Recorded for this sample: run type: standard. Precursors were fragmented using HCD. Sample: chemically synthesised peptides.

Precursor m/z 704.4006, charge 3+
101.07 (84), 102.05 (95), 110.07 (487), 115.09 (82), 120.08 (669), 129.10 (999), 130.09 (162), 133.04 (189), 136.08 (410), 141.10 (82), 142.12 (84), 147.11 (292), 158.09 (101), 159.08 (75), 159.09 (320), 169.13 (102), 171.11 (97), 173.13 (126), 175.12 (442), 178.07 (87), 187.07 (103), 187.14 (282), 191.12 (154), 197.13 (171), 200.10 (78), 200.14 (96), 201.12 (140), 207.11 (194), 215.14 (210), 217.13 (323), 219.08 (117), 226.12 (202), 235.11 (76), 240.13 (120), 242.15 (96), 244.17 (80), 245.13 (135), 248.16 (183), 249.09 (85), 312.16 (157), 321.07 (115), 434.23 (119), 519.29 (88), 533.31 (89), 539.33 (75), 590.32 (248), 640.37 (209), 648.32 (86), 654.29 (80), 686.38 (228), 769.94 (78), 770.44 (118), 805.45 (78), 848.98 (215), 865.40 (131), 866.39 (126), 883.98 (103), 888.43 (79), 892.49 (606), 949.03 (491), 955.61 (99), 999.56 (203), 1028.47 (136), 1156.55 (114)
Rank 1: LTLSSAESNPRPIVKITER
Confidence in the match: good, 90%
Molecular formula: C91H159N27O30 | Calculated monoisotopic mass: 2110.1746 Da | Mass error: +2.5 ppm | Share of listed intensity explained: 28% | Precursor neutral mass: 2110.180 Da
Labelled peaks: {"102.05": "E immonium", "158.09": "y1-NH3", "175.12": "y1", "187.14": "a2", "197.13": "b2-H2O", "215.14": "b2", "769.94": "y13++", "770.44": "y13++ M+1", "805.45": "y14++", "848.98": "y15++", "883.98": "y16-NH3++", "892.49": "y16++", "949.03": "y17++", "955.61": "y8", "999.56": "y18++"}